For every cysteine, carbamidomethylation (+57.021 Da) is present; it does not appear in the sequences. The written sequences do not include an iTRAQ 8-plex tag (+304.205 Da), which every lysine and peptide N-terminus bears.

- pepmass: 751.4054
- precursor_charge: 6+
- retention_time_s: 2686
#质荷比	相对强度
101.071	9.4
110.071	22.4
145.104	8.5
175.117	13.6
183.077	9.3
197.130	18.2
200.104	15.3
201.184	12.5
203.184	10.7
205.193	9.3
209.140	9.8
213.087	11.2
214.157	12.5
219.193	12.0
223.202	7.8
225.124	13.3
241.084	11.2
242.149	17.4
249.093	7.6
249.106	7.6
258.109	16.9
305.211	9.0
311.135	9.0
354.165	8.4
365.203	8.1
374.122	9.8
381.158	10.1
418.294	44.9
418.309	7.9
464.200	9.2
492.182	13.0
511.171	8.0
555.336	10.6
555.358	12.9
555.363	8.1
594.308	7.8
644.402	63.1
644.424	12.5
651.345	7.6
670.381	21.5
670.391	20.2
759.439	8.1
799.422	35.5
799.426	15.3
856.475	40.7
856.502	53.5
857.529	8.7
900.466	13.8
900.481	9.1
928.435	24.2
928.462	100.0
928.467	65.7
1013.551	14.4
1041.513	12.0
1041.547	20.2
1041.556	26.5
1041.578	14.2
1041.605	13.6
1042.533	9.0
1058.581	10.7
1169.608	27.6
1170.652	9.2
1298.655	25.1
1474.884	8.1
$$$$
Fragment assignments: 928.467 -> b5+ | 644.402 -> y6+ | 856.502 -> y8+ | 418.294 -> b1+ | 1169.608 -> b7+ | 1041.556 -> b6+ | 1298.655 -> b8+ | 110.071 -> imm. H | 670.381 -> b3+ | 799.426 -> b4+ | 1013.551 -> a6+ | 900.466 -> a5+ | 175.117 -> y1+ | 555.358 -> b2+ | 374.122 -> int DEE | 101.071 -> imm. Q | 305.211 -> intact tag | 1474.884 -> y11+ | 759.439 -> y7+
Proposed peptide: LHDEEIQELQAQIQDQHVQIDVDVSKPDLTAALR (fairly high)
Modified residues: only the fixed ones; Formula: C181[13C]14H320N54[15N]2O65; Share of listed intensity explained: 41%; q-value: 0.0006; Protein match: Vimentin (VIM, A0ABI7YXG4); Position in protein: 237-270; Protein's organism: Felis catus; Measured neutral mass: 4502.389 Da; Stretches of unproven order: L9-D23, V24-K26, L29-L33

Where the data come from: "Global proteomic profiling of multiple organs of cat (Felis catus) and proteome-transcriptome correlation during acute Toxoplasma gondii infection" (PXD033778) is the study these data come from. Species: Felis catus. The sample: time: 7 days post-infection. Digestion was done with trypsin. Spectrometer: TripleTOF 5600.